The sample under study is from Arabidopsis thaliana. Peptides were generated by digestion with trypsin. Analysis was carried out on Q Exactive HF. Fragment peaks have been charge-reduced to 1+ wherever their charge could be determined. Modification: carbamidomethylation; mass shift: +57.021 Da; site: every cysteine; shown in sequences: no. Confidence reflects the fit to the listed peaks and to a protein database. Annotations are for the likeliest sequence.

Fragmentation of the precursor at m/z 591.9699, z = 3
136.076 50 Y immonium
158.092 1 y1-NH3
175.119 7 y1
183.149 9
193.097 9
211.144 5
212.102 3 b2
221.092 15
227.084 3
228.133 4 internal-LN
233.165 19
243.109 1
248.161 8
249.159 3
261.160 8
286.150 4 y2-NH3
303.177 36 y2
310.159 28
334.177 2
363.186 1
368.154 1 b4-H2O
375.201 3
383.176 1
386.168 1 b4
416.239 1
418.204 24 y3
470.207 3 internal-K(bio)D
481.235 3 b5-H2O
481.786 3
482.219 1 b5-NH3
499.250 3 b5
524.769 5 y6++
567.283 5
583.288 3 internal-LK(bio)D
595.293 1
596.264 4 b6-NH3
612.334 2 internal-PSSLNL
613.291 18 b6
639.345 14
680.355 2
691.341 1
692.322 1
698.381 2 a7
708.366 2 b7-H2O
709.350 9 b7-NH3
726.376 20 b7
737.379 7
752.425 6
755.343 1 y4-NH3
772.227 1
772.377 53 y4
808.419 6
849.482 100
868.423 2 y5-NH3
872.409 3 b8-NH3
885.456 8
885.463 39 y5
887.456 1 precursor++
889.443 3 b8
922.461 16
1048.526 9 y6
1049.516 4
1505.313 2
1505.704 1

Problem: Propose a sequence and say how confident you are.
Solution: NPSSLNLYLK(bio)DQR
Est. probability: 90%

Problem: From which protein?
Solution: Hsp70-Hsp90 organizing protein 1 (HOP1, Q9LNB6), residues 165 to 177; it is shared, with other genes numbering 1.